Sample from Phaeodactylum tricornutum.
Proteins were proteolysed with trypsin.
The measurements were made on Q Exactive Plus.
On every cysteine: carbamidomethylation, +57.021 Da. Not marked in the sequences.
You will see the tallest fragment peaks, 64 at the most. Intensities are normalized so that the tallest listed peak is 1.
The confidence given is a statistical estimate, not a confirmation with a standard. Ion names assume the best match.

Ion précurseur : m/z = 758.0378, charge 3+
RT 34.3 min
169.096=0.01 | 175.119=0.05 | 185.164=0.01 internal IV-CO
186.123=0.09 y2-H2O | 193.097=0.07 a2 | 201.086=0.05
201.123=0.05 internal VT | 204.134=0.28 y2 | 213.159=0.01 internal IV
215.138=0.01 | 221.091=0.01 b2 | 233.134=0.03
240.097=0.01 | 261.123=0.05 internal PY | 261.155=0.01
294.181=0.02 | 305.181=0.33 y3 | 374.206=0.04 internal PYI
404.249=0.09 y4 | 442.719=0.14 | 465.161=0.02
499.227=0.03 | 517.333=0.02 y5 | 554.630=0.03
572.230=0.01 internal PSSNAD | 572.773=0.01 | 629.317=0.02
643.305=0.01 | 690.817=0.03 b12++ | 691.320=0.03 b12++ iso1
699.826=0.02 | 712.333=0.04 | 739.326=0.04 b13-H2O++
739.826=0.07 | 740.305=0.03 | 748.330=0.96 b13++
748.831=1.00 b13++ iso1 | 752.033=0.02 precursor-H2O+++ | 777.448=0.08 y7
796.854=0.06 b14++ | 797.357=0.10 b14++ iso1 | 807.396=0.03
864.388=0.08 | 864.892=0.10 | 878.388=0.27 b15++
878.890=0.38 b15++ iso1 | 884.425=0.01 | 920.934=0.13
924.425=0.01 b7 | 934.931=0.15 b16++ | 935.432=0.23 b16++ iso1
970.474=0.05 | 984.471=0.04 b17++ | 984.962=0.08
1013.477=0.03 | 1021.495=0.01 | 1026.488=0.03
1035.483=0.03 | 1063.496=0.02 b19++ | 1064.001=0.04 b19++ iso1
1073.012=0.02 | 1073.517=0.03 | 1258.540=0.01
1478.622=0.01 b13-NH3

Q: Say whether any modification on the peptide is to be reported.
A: No modifications to list.

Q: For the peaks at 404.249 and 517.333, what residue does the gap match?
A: Spacing 113.084 -> leucine or isoleucine (L/I), residue mass 113.084.

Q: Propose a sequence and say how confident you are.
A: GYFEDRRPSSNADPYIVTGK
Confidence: 99%
Lower-ranked matches: none in contention

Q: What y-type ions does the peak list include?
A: y2, y3, y4, y5 and y7.

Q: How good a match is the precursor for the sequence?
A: The theoretical m/z is 758.0379, which gives an error of -0.2 ppm.

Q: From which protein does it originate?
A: Glutamine synthetase (PTTT1_LOCUS15412, A0A8J9X178), residues 288 to 307.